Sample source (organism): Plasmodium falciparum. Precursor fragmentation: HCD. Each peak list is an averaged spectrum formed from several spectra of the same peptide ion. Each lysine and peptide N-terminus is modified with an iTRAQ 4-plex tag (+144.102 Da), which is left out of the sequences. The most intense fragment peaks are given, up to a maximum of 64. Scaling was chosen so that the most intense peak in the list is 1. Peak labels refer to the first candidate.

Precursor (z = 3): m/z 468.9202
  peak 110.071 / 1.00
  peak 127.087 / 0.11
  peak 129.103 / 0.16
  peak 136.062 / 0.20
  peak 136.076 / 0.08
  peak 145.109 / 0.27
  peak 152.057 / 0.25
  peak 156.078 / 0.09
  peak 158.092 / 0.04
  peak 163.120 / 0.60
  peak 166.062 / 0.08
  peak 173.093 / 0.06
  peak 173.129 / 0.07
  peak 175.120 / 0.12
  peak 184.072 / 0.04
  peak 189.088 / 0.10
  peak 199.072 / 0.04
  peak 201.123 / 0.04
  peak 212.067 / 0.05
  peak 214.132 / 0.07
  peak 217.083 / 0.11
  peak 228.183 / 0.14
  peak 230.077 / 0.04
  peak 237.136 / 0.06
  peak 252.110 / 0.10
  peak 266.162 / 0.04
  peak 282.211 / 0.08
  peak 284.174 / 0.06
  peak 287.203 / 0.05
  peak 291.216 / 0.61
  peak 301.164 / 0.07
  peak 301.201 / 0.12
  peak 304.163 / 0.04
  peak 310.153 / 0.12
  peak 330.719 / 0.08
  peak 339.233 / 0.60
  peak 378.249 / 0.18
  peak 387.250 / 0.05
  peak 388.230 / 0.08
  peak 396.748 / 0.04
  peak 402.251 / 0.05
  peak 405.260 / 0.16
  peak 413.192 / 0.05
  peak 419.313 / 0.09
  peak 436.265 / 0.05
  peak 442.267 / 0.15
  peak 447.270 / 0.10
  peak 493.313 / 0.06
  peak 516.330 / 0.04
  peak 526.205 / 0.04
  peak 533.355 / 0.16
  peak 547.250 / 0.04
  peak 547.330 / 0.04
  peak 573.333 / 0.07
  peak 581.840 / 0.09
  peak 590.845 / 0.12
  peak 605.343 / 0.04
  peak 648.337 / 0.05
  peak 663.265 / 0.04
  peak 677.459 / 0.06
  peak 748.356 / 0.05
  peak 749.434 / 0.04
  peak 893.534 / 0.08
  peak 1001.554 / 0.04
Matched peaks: y1 +K (291.216); y2²⁺ +K (282.211); y3 +N (677.459); y3²⁺ (339.233); y4²⁺ +D (396.748); y5 +T (893.534); y5²⁺ (447.270); y7²⁺ +SI (547.330); y3-NH3²⁺ (330.719); y4-NH3²⁺ (388.230); b2-H3PO4 (301.164); p-H3PO4³⁺ (436.265); cleaved tag (145.109)
Peptide: S[Phospho]SITDNKK
Confidence: likely
Other candidates: SS[Phospho]ITDNKK, long shot
These differ only in where the modification sits.